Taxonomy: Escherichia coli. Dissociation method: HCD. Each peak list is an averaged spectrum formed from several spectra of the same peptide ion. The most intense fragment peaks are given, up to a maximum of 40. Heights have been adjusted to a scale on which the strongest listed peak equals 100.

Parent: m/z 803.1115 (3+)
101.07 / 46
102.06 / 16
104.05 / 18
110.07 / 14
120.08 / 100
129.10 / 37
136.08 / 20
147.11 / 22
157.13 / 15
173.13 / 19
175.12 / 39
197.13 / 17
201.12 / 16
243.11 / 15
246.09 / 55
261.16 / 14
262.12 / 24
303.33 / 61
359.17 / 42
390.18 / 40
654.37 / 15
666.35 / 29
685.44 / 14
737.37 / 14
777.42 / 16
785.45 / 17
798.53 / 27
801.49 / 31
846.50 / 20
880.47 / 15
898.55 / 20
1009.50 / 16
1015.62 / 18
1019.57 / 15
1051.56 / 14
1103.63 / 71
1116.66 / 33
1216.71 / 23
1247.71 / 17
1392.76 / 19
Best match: LAVHLM[Oxidation]LEQLGC[Carbamidomethyl]EVINLGIIR 60%
Ions assigned: y(19)-NH3++ at 1103.63; Q immonium at 101.07; y(1) at 175.12; y(7) at 798.53; M immonium at 104.05; E immonium at 102.06; a(2) at 157.13; b(9) at 1051.56; y(6) at 685.44; H immonium at 110.07